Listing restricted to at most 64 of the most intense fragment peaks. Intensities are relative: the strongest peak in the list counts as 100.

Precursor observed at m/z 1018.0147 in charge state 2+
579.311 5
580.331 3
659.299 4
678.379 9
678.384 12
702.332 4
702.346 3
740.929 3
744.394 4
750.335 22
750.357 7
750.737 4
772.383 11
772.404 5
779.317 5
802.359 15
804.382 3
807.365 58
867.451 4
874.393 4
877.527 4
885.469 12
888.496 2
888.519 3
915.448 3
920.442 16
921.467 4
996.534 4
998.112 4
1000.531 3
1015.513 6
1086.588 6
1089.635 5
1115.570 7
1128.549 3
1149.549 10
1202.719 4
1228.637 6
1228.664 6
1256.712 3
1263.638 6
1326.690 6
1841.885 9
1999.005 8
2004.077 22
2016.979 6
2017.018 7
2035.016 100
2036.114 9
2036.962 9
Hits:
- NADGLSTLLMVLGPEEGYR 0.90
Mods: none | Formula: C88H143N23O30S | Theoretical neutral mass: 2034.0092 Da | Error: +2.8 ppm | Backbone bonds with an ion: 6 of 18 | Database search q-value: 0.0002 | Measured neutral mass: 2034.015 Da | Order not fixed by the main ion series: N1-T7, M10-V11, P14-R19
Peak assignments: 750.335 = y6 | 807.365 = y7 | 920.442 = y8 | 1263.638 = y11 | 659.299 = b7 | 772.383 = b8 | 885.469 = b9 | 1115.570 = b11 | 1228.664 = b12 | 867.451 = b9-H2O | 2035.016 = parent

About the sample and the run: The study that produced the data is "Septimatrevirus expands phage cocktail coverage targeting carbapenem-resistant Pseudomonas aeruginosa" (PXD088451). Protease for the digest: trypsin. Measured on timsTOF HT.